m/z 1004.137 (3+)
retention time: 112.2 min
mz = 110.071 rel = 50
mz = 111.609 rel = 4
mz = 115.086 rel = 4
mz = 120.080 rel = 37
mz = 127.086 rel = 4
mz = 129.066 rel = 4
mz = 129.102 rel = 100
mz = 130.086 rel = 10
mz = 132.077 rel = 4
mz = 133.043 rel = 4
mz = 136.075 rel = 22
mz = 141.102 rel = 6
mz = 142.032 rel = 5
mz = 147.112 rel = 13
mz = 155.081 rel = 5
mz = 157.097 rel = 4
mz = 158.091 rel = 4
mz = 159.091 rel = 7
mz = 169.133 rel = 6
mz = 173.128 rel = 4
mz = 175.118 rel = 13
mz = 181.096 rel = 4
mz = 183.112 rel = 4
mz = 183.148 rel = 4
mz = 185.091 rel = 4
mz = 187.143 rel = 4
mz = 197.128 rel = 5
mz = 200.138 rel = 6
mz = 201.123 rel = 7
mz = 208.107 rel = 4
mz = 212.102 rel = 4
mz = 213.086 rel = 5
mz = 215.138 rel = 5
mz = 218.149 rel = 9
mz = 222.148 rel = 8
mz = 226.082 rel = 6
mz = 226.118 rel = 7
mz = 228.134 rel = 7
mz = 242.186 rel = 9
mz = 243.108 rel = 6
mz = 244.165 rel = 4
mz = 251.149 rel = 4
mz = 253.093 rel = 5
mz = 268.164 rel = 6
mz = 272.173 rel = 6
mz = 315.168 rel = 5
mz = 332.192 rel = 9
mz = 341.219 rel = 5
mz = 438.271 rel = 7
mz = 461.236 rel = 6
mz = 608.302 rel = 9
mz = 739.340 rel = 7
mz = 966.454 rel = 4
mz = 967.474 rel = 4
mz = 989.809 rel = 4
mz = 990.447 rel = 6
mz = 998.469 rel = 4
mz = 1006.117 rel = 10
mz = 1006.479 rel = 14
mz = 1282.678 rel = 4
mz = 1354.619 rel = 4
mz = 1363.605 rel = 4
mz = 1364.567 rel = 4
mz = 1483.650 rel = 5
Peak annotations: nothing assigned
Assignment: unassigned
Observed mass: 3009.389 Da

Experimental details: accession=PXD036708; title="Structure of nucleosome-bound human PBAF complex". Sample species: Homo sapiens. Structural study of the recombinant 13-subunit human PBAF chromatin remodeling complex bound to an in vitro acetylated nucleosome in the ADP-BeF3 state. Cross-linking mass spectrometry of the PBAF-nucleosome complex supported cryo-EM model building; the three runs are repeat injections of one cross-linked sample. Sample conditions: strain: Expi293F; material: purified recombinant PBAF complex bound to acetylated nucleosome; treatment: DSS cross-linking with ADP-BeF3. Proteolytic enzyme: trypsin. The instrument was Q Exactive, and the fragmentation method was HCD.